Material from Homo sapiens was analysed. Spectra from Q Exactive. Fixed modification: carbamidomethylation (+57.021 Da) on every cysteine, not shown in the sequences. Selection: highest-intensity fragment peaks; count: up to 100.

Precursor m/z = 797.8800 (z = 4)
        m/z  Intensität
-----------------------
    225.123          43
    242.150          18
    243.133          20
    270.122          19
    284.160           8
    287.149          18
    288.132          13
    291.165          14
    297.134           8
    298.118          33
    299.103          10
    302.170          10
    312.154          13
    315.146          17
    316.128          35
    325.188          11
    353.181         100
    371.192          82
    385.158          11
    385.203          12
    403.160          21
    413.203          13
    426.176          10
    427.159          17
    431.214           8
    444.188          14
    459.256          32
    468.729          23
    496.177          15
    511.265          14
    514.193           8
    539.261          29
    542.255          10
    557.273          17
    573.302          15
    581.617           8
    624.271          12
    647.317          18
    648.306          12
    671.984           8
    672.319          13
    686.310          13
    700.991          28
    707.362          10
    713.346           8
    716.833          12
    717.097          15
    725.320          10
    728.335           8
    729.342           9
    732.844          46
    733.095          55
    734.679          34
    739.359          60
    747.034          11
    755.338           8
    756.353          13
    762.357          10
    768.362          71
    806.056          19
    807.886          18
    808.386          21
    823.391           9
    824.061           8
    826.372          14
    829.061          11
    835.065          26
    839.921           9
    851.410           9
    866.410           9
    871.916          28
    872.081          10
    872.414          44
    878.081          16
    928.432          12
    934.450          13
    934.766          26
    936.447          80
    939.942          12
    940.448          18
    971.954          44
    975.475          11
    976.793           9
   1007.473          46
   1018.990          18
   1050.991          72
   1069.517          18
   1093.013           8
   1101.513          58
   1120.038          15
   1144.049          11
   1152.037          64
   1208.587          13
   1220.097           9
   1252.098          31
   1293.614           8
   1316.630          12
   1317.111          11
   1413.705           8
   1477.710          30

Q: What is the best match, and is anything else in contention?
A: EIQWESLTTSAAEGAHPSPLM[Oxidation]PHENPASGK
Probability correct: 99%

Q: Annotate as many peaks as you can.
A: b3-H2O 353.181, b3 371.192, y9 936.447, y21^2 1050.991, y23^3 768.362, y23^2 1152.037, y14^2 739.359, y22^2 1101.513, y20^2 1007.473, y19^2 971.954, y17^2 isotope 872.414, b2-H2O 225.123, int WE 316.128, y22^3 734.679, int WE-H2O 298.118, y5 459.256, y25^2 1252.098, y14 1477.710, b4-H2O 539.261, y17^2 871.916, y21^3 700.991, y25^3 835.065, y9^2 468.729, y15^2 isotope 808.386, int WES 403.160, b2 243.133, y24^3 806.056, y6^2 287.149, y22-CH4SO^2 1069.517, y21-CH4SO^2 1018.990, y12^2 647.317, y15^2 807.886, int IQ 242.150, b4 557.273, int QW 315.146, y26^3 878.081, y23-CH4SO^2 1120.038, y6 573.302, int QWE 444.188, y3 291.165, b5 686.310, y24^2 1208.587, y20^3 isotope 672.319, int WE-CO 288.132, y19^3 648.306, y26^2 1316.630, y20-CH4SO^2 975.475, y26^2 isotope 1317.111, y14-CH4SO^2 707.362, int SLT 302.170, int QWE-H2O 426.176, y25-CH4SO^2 1220.097, y17-CH4SO^2 839.921, y12 1293.614, y20^3 671.984, y14-CH4SO 1413.705, y17^3 581.617, int SLT-H2O 284.160, b6-H2O 755.338, int ESLT 431.214

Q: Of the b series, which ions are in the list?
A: b2, b3, b4 and b5.